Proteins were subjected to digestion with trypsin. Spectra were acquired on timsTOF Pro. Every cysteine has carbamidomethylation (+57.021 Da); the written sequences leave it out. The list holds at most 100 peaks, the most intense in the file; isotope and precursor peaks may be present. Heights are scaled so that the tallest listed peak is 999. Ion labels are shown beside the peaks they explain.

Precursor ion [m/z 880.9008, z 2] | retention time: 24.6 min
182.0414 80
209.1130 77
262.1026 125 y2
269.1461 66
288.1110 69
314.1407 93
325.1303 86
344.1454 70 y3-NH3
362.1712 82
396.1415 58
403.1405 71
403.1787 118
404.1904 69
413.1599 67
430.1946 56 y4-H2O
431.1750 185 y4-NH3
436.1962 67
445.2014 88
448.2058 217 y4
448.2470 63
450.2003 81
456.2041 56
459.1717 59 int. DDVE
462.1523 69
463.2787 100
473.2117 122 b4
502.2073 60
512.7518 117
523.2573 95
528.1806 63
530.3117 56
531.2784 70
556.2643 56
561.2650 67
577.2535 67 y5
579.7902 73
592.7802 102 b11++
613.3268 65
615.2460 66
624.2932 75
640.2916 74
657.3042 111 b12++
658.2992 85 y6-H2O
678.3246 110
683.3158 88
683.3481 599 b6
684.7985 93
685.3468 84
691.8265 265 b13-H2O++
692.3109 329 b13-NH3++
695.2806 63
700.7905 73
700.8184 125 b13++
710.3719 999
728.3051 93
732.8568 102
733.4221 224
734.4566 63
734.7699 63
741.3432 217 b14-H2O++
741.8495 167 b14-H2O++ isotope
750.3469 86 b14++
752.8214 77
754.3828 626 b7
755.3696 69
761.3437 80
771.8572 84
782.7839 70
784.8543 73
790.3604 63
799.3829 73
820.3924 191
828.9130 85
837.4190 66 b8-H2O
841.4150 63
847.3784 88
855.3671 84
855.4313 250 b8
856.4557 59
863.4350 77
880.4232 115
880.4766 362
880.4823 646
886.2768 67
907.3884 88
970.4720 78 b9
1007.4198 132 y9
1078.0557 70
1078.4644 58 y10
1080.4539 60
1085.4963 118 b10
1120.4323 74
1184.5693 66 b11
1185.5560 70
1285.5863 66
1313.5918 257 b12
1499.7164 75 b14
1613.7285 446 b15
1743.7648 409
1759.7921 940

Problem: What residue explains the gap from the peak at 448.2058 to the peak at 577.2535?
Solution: The interval measures 129.0477 and matches glutamate (E), residue mass 129.0426.

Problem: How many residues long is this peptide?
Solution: 16 residues.

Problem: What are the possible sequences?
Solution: SDRNPIATDDVESVNE
Posterior probability: 0.99
Other contenders: none close

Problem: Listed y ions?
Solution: y2, y4, y5, y9 and y10.

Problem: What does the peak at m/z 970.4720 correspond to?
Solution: What appears at m/z 970.4720 is b9, namely the first 9 residues (SDRNPIATD), charge 1+.

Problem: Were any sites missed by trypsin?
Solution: Yes; the enzyme missed 1, after R3.

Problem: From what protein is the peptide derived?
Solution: Glutamate synthase [NADPH] large chain (gltB, A0A0H3CDU5), residues 862 to 877.